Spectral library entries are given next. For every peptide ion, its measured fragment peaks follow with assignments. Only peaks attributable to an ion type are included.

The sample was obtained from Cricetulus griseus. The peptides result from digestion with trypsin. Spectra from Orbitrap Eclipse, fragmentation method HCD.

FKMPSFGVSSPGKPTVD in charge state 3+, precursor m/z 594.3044
276.170 <2246> b2;
283.176 <4443> PGK internal;
357.196 <8388> y7 2+;
389.183 <1335> PSFG internal;
407.210 <2456> b3;
431.210 <4326> y4;
580.342 <2206> PGKPTV internal;
616.328 <1579> y6;
713.382 <9999> y7;
795.386 <3637> b7;
800.428 <2104> y8;
887.452 <2820> y9;
894.441 <1449> b8
Probability correct: 0.99

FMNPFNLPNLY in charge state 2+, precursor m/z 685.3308
182.082 <4709> y1;
184.108 <1720> NP-CO internal;
200.139 <2663> NL-CO internal;
212.103 <9999> NP internal;
228.134 <2014> NL internal;
245.129 <1830> PF internal;
251.120 <6157> a2;
279.117 <3515> b2;
295.164 <2629> y2;
325.187 <6474> NLP internal;
359.172 <7695> NPF internal;
393.159 <1988> b3;
472.256 <2810> PFNL internal;
473.216 <1348> NPFN internal;
489.233 <3957> y4-NH3;
490.210 <1393> b4;
506.259 <7812> y4;
619.346 <2695> y5;
683.355 <1644> PFNLPN internal;
734.296 <2086> b6-NH3;
751.332 <2697> b6;
847.387 <4831> b7-NH3;
864.408 <5869> b7;
1075.500 <1337> b9
Probability correct: 0.99

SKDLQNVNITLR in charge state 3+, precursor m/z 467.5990
175.119 <3332> y1;
199.109 <759> b2-NH3;
216.135 <910> b2;
288.202 <2549> y2;
343.675 <887> b6 2+;
389.253 <4970> y3;
444.247 <878> b4;
502.336 <3322> y4;
572.303 <1145> b5;
599.354 <2651> y5-NH3;
616.374 <9999> y5;
669.319 <2394> b6-NH3;
686.348 <4255> b6
Probability correct: 0.99

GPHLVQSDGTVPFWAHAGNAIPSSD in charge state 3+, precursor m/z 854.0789
185.091 <2617> PS internal;
203.066 <842> y2-H2O;
221.076 <1145> y2;
228.134 <545> VQ internal;
254.113 <1219> PSS-H2O internal;
272.124 <704> PSS internal;
274.131 <366> b3-H2O;
292.140 <798> b3;
308.110 <795> y3;
387.151 <999> y4-H2O;
405.161 <9999> y4;
405.224 <1215> b4;
504.293 <1362> b5;
632.355 <604> b6;
834.407 <627> b8;
929.449 <513> b18 2+;
974.454 <436> b10-H2O;
986.478 <687> b19 2+;
992.461 <467> b10;
1021.990 <2458> b20 2+;
1069.526 <376> b21-H2O 2+;
1070.031 <701> b21-NH3 2+;
1073.537 <697> b11-H2O;
1074.527 <429> b11-NH3;
1078.543 <2671> b21 2+;
1091.542 <1571> b11;
1469.686 <464> y14
Probability correct: 0.99

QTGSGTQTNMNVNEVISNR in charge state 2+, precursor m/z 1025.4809
175.119 <1041> y1;
202.118 <359> a2;
212.102 <487> b2-H2O;
230.114 <1008> b2;
269.124 <356> b3-H2O;
289.162 <724> y2;
357.138 <719> b4-NH3;
374.168 <524> b4;
376.193 <6801> y3;
413.178 <432> b5-H2O;
489.277 <5532> y4;
514.222 <1269> b6-H2O;
515.212 <1146> b6-NH3;
532.241 <479> b6;
588.347 <1846> y5;
642.287 <435> b7-H2O;
643.272 <613> b7-NH3;
660.291 <576> b7;
717.390 <1479> y6;
744.313 <1330> b8-NH3;
831.432 <5385> y7;
858.361 <395> b9-NH3;
902.410 <406> y17-NH3 2+;
910.923 <552> y17 2+;
930.494 <2435> y8;
989.398 <1350> b10-NH3;
1016.477 <9999> parent-H2O 2+;
1027.506 <411> y9-NH3;
1044.541 <4426> y9;
1175.580 <3330> y10;
1202.507 <1099> b12-NH3;
1272.589 <581> y11-NH3;
1289.627 <4035> y11;
1373.639 <828> y12-NH3;
1390.672 <6122> y12;
1445.606 <356> b14-NH3;
1501.706 <896> y13-NH3;
1518.741 <2342> y13;
1619.773 <764> y14;
1676.803 <1612> y15;
1763.842 <716> y16;
1820.845 <1008> y17
Probability correct: 0.99